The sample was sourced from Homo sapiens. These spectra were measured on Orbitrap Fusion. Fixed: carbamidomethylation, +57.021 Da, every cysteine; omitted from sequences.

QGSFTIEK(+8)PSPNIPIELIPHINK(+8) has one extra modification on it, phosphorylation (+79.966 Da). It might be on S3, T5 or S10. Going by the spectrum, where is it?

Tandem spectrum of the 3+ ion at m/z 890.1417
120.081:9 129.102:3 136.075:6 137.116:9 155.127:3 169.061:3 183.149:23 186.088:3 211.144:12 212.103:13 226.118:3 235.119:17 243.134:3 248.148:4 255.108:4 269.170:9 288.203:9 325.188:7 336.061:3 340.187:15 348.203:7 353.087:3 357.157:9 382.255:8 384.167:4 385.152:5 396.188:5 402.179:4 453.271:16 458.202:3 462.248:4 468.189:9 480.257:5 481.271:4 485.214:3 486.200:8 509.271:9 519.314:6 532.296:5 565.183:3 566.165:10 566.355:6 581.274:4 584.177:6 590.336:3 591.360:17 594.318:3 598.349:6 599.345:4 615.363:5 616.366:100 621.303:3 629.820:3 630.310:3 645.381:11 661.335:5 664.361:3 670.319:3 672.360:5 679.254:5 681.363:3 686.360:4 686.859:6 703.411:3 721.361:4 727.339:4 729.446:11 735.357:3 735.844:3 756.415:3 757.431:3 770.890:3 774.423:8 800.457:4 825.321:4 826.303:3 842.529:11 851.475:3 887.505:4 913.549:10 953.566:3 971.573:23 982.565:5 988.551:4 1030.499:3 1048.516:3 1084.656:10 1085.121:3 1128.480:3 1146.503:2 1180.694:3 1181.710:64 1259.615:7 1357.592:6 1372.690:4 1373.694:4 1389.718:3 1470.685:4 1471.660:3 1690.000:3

Ion evidence (b3 at 353.087 and y19^2+ at 1085.121) fits S3, not T5. Supporting ion data: y16^2+ at 913.549, y19^2+ at 1085.121 and y15 at 1690.000. Fit: S3, not S10. The modification lies on S3, hence QGS(ph)FTIEK(+8)PSPNIPIELIPHINK(+8).

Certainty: near certain, 98%
Annotated peaks:
155.127: y1
269.170: y2
382.255: y3
519.314: y4
616.366: y5
729.446: y6
842.529: y7
971.573: y8
1084.656: y9
1181.710: y10
591.360: y10^2+
1690.000: y15
913.549: y16^2+
1085.121: y19^2+
186.088: b2
353.087: b3
137.116: y1-H2O
599.345: y5-NH3
953.566: y8-H2O
169.061: b2-NH3
255.108: b3-H3PO4
336.061: b3-NH3
402.179: b4-H3PO4
584.177: b5-NH3
825.321: b7-H2O
826.303: b7-NH3
1146.503: b10-NH3
1357.592: b12-NH3
1389.718: b13-H3PO4
1470.685: b13-NH3
735.357: b13-H2O^2+
735.844: b13-NH3^2+
183.149: internal IP-CO
211.144: internal IP
212.103: internal PN
235.119: internal PH
243.134: internal IE
325.188: internal PNI
340.187: internal PIE
348.203: internal IPH
396.188: internal PSPN
453.271: internal IPIE
462.248: internal PHIN
509.271: internal PSPNI
566.355: internal PIELI
664.361: internal PNIPIE
120.081: imm F